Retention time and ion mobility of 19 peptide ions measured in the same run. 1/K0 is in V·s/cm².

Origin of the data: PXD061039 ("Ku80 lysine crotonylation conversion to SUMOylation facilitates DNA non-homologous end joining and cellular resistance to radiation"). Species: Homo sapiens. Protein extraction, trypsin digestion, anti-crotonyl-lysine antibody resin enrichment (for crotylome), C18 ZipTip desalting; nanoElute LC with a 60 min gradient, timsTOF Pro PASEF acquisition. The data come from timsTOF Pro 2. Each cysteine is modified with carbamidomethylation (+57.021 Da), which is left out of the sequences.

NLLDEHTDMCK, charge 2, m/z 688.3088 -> 1/K0 0.980, RT 17.1 min
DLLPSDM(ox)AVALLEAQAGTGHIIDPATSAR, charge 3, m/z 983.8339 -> 1/K0 1.185, RT 77.9 min
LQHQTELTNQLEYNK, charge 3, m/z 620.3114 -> 1/K0 0.838, RT 17.4 min
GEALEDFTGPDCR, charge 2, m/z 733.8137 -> 1/K0 0.983, RT 29.0 min
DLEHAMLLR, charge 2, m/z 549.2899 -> 1/K0 0.903, RT 35.3 min
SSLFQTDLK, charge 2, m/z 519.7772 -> 1/K0 0.860, RT 30.5 min
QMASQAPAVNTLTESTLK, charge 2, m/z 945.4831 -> 1/K0 1.166, RT 38.4 min
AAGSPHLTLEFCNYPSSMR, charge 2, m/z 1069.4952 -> 1/K0 1.223, RT 44.6 min
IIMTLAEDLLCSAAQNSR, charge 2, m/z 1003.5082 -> 1/K0 1.273, RT 79.6 min
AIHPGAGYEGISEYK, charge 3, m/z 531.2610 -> 1/K0 0.808, RT 19.2 min
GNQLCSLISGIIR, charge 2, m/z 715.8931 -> 1/K0 1.022, RT 72.2 min
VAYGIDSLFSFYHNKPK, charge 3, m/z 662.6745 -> 1/K0 0.944, RT 56.1 min
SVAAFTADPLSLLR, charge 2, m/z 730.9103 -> 1/K0 1.014, RT 77.0 min
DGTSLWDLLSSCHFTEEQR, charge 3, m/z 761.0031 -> 1/K0 0.913, RT 76.3 min
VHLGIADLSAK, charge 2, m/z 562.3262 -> 1/K0 0.908, RT 28.3 min
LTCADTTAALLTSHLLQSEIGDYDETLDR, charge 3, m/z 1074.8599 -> 1/K0 1.104, RT 79.6 min
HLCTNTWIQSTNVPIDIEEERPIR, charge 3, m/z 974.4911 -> 1/K0 1.044, RT 53.4 min
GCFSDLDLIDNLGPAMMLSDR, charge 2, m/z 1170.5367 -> 1/K0 1.283, RT 84.5 min
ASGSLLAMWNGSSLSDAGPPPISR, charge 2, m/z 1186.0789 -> 1/K0 1.295, RT 73.2 min